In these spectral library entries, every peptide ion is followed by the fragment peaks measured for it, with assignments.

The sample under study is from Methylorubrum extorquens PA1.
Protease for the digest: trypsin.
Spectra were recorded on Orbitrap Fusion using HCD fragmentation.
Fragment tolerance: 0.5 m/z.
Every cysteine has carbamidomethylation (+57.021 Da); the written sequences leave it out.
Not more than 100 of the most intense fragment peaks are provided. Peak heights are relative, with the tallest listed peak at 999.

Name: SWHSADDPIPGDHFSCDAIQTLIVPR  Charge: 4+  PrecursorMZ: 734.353
129.07 109
133.09 161
159.15 123 imm(W)
175.07 159 y1
184.99 113
187.14 134
195.05 79
207.12 190
212.03 100
228.10 97
235.06 86
268.15 80
272.17 304 y2
288.23 108
290.13 117
302.10 86
315.22 82
371.34 457 y3
389.14 134
393.18 101 b3-H2O
395.33 82
396.31 110
398.41 76
403.21 103
404.96 347
411.24 164 b3
417.28 187
431.09 79
448.72 231 b8^2+
453.45 101
459.17 98
459.81 87
484.46 999 y4
485.35 231 y4 M+1
486.08 74
488.42 335
491.24 127
500.04 119
503.41 88
505.17 205
524.29 122
573.50 77
597.56 272 y5
598.44 132 y5 M+1
601.43 94
608.42 178
615.07 76
617.53 299
633.74 85
637.02 140
640.38 92
642.84 92
662.71 136
677.14 114
684.27 75 b6
688.40 130
698.63 600 y6
700.10 172
716.64 80
720.55 78
730.46 181
736.74 77
774.29 177
780.29 102
781.90 173 b14^2+
787.98 88
799.44 103 b7
804.29 114
808.76 133
819.19 153
826.61 175 y7
827.77 115 y7 M+1
831.64 466
833.60 106
840.11 79
842.13 84
862.53 95
880.61 108
896.35 187 b8
897.84 158
916.49 125
938.43 137
944.66 110
945.61 225
954.92 328
963.44 400
964.07 166
980.67 73
981.55 73
987.52 180
988.49 105
998.75 812 b18^2+
1009.58 127 b9
1046.05 114
1051.75 79
1055.35 272 b19^2+
1067.61 83
1073.75 96
1161.49 80
1182.75 80
How sure: 99%

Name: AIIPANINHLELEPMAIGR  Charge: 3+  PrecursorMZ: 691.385
120.16 69
130.11 37
157.08 272 y1-H2O or a2
158.01 31
158.89 41
185.03 326 b2
186.12 42
200.13 24
201.17 25
204.12 30
221.18 24
229.21 42
232.17 60 y2
244.06 22
253.22 51
272.16 30
283.14 59
298.17 50 b3
299.41 22
313.39 23
319.23 24
322.95 164 y6^2+
324.10 64
325.22 22
351.12 31
354.35 21
362.95 21
367.25 44
368.35 50
395.64 37
396.45 21
398.94 23
416.21 51 y4
418.66 25
427.66 59
445.53 99
465.28 19
467.35 21
479.54 26
482.60 62
488.24 26
501.93 73
526.47 20
540.34 25
550.42 23
555.80 21
558.27 44
566.57 109
570.71 34
587.00 34
592.65 193 y16^3+
593.41 54
605.87 45
623.24 26
627.31 39
630.33 57
638.50 26
639.37 38
644.52 197 y6
645.55 61 y6 M+1
647.49 49
649.41 29
653.57 36
657.52 40
664.91 25
671.22 22
673.22 48
678.72 53
699.61 31
704.39 52
727.64 19
770.54 30
773.46 56 y7
774.40 32 y7 M+1
775.77 23
780.88 20
788.79 39
795.22 20
804.42 56
839.89 101 y15^2+
845.25 50
879.41 57
880.21 94
886.66 60 y8
888.36 999 y16^2+
889.27 293
944.93 128 y17^2+
945.65 38
947.38 22
1003.76 22
1015.60 61 y9
1069.77 24
1103.76 23
1128.70 56 y10
1129.64 43 y10 M+1
1131.58 26
1265.80 36 y11
1379.86 25 y12
1380.91 21 y12 M+1
1544.00 20
How sure: 99%

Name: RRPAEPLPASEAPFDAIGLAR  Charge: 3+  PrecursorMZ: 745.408
120.08 166
143.12 130
146.16 127
174.12 122
175.03 129
181.10 115
199.12 123
203.20 186
245.25 156
251.20 210
306.01 453 b5^2+
309.94 126
325.44 176
358.22 137
362.53 115
363.15 118
396.77 224
397.47 135
410.11 147
411.01 185 b7^2+
433.29 149
437.60 189
475.43 125
481.01 114
484.92 128
490.15 340
495.64 202
503.03 272
505.23 133
506.46 124
512.29 115
516.21 289 y10^2+
517.38 139
529.49 158 y5
538.30 222
540.71 141
552.74 142
566.63 117
574.40 121
590.84 172
595.79 347
600.66 307 y6
603.25 633 b11^2+
604.04 377
611.34 171
615.41 116
624.92 319
634.59 165
636.70 124
638.81 999 b12^2+
639.51 263
644.12 158
651.21 143
658.18 133
683.79 132
691.14 246
705.50 162
732.43 309
739.92 125
756.66 140
764.90 127 y15^2+
772.44 154
775.77 131
776.47 125
790.52 164
804.48 132
816.18 288
818.38 649 b15^2+
819.52 179
820.90 179
852.61 152
855.67 203
857.68 136
864.03 128
875.60 178
881.48 188
882.85 191
889.60 118
894.37 127
896.12 191
899.45 224
911.71 217
923.71 146
934.11 143
938.29 147
959.74 545 y9
960.68 446
961.77 288
970.58 122
987.61 118
989.59 174
1017.02 233
1027.53 218
1031.06 234
1033.75 216
1056.42 166
1088.78 184
1152.59 212
1228.76 154
1415.95 120
How sure: 99%

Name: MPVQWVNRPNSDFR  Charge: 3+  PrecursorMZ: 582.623
129.97 44
136.13 196
141.05 38
158.13 73 y1-NH3
159.01 35
169.07 243
174.98 86 y1
181.24 36
197.14 112
201.10 81 a2
207.12 404
208.12 59
215.11 47
228.13 39
229.11 49 b2
235.12 217
243.19 100
284.33 40
300.48 41
321.48 66
322.21 999 y2
323.21 59
325.17 123
328.18 215 b3
329.39 44
348.17 81
360.25 45
397.42 51
398.55 53
402.23 50
409.26 42
414.09 46
423.47 48
427.94 67
456.41 102 b4
467.76 109
481.53 40
485.73 41
487.06 54
495.43 49
503.46 270 y8^2+
507.96 40
512.48 51
515.46 54
518.85 35
533.36 116
539.20 600 y13^3+
544.75 41
552.13 65
553.11 304 y9^2+
556.04 69
559.60 50
577.17 229
606.56 36
607.36 74
629.59 47
630.42 44
646.09 855 y10^2+
647.55 97
663.47 55
672.88 60
680.72 42
687.58 256
688.79 133
689.81 44
692.74 64
701.41 186
704.60 49
710.06 902 y11^2+
711.01 99
713.22 195 b12^2+
713.87 36
732.01 48
735.54 60
741.83 97
746.57 37
747.56 40
756.11 114
759.69 512 y12^2+
760.35 88
761.33 52
765.01 79
783.44 45
799.76 47
808.30 730 y13^2+
809.12 38
810.11 85
816.51 210
849.14 48
884.64 59
893.52 64
929.79 199
969.61 121
1097.68 151
1098.67 40
1109.58 41
1125.83 43
1196.82 139
1244.53 46
1293.90 70
How sure: 99%